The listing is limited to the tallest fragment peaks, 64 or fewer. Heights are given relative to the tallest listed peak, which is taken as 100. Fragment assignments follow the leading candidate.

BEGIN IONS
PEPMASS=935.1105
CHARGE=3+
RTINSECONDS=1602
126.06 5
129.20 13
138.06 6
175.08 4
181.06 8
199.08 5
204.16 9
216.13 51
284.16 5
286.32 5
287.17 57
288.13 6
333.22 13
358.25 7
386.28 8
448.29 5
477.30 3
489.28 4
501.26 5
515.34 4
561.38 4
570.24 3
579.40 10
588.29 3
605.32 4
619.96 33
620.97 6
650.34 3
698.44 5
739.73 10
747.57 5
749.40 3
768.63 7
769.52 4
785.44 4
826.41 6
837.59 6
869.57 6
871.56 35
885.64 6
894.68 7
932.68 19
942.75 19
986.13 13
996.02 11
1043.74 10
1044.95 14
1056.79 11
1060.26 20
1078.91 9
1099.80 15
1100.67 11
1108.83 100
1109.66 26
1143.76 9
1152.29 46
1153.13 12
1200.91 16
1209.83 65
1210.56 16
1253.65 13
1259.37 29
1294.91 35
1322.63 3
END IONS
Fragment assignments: 129.20 is y1-H2O, 199.08 is b2-NH3, 216.13 is b2, 287.17 is b3, 333.22 is y2, 358.25 is a4, 386.28 is b4, 448.29 is y3, 501.26 is b5, 561.38 is y4, 570.24 is b6-H2O, 588.29 is b6, 698.44 is y5, 739.73 is y19+++, 768.63 is y20+++, 826.41 is y6, 1044.95 is b20-NH3++ or b20-H2O++, 1060.26 is y18++, 1099.80 is y19-H2O++, 1108.83 is y19++, 1152.29 is y20++, 1200.91 is y21-H2O++ or y21-NH3++, 1209.83 is y21++, 1259.37 is y22++, 1294.91 is y23++, 1322.63 is y11
Best hit: SQAVDSPPVSVNHYSANSHQHIDWK (prob. 99%)
Monoisotopic mass: 2802.3110 Da | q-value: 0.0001 | Protein: Rho GTPase-activating protein 21 (Arhgap21, Q6DFV3) | Protein positions: 358-382 | Organism: Mus musculus | Observed mass: 2802.310 Da | Residues the ladder does not order: S1-Q2, P8-Y14, S15-H19, W24-K25

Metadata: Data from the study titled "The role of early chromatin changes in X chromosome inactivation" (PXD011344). Sample origin: Mus musculus. The proteins had been digested by trypsin. The instrument in this experiment was Orbitrap Fusion; ions were fragmented by HCD. Fragments were measured at unit resolution, so match them within 0.5 m/z.